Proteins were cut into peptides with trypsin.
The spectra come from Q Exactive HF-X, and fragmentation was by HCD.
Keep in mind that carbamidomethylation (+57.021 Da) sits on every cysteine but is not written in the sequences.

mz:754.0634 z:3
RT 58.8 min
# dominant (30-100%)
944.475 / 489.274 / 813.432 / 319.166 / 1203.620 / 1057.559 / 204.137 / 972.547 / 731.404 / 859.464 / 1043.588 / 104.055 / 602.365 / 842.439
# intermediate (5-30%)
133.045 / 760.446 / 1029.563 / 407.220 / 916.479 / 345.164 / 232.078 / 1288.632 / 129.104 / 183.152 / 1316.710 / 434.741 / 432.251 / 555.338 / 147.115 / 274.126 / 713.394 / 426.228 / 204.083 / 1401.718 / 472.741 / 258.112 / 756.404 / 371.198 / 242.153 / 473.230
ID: LRGEVSNGMICALQELGIDGK (prob. 0.99)
Modifications: only the fixed ones; Formula: C94H162N28O32S2; Explained intensity: 93%; Bond coverage: 15 of 20; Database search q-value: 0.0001; From protein: Phenylalanine--tRNA ligase beta subunit (pheT, A0A1D2L887); Position in protein: 111-131; Organism: Brochothrix thermosphacta; Observed mass: 2259.168 Da; Order not shown by the fragments: L1-V5, S6-N7
Assigned peaks:
* 147.115 = y1
* 204.137 = y2
* 319.166 = y3
* 432.251 = y4
* 489.274 = y5
* 602.365 = y6
* 731.404 = y7
* 859.464 = y8
* 972.547 = y9
* 1043.588 = y10
* 1203.620 = y11
* 1316.710 = y12
* 555.338 = b5
* 756.404 = b7
* 813.432 = b8
* 407.220 = b8^2
* 944.475 = b9
* 472.741 = b9^2
* 1057.559 = b10
* 1288.632 = b12
* 1401.718 = b13
* 129.104 = y1-18
* 713.394 = y7-18
* 842.439 = y8-17
* 916.479 = a9
* 1029.563 = a10
* 204.083 = int(CA-28)
* 232.078 = int(CA)
* 242.153 = int(LQ)
* 258.112 = int(QE)
* 274.126 = int(IC)
* 345.164 = int(ICA)
* 371.198 = int(LQE)
* 104.055 = Imm-M
* 133.045 = Imm-C(cam)